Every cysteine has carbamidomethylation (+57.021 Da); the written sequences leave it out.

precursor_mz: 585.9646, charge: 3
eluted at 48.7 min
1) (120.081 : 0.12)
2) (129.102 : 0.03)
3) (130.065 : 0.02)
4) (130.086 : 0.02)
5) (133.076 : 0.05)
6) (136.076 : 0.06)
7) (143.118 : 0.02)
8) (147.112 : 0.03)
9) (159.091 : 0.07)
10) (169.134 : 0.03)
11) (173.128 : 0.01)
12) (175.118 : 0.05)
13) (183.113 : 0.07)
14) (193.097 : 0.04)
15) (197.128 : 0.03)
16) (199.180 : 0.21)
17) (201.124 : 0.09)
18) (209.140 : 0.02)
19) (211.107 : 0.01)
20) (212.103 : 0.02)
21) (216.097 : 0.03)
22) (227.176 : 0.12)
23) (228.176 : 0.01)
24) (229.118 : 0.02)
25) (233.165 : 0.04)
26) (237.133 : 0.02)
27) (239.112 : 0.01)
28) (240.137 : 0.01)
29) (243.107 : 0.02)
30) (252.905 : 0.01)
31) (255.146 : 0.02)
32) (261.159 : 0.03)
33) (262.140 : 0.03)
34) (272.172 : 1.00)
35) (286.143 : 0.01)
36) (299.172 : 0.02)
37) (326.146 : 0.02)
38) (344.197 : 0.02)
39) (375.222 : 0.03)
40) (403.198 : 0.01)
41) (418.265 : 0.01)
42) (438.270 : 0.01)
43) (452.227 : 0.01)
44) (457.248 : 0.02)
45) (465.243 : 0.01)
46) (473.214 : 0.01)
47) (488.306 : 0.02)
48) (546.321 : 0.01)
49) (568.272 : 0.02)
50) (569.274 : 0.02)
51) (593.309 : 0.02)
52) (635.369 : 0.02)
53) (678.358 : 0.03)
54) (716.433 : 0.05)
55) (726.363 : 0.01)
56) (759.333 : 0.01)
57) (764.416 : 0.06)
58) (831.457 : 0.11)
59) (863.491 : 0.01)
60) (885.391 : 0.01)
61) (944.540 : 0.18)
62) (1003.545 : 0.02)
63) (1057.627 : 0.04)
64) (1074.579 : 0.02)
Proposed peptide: EVGYTNAGTVEFILDK (very strong)
Formula: C79H122N18O27; Calculated mass: 1754.8727 Da; Backbone bonds with an ion: 8 of 15; Protein match: Biotin carboxylase (lpg2664, Q5ZS55); Measured neutral mass: 1754.872 Da; Stretches of unproven order: E1-V2, G3-T9
Peak assignments:
120.081 immonium F
201.124 a2
136.076 immonium Y
764.416 y6
147.112 y1
262.140 y2
129.102 y1-H2O
375.222 y3
1074.579 y10-H2O
229.118 b2
488.306 y4
1003.545 y9-H2O
635.369 y5
130.086 y1-NH3
863.491 y7
211.107 b2-H2O

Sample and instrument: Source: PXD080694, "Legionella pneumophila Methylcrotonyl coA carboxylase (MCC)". Species in the dataset: Legionella pneumophila subsp. pneumophila and Legionella pneumophila subsp. pneumophila str. Philadelphia 1. Endogenous methylcrotonyl-CoA carboxylase from Legionella pneumophila was purified by affinity chromatography and resolved by SDS-PAGE. Excised gel bands were analysed by mass spectrometry to confirm the protein components identified in the cryo-EM structure. The sample: strain: Philadelphia 1 (ATCC 33152); extract: StrepXT affinity purification, SDS-PAGE gel band. Digestion enzyme: trypsin. Measured on Orbitrap Exploris 240.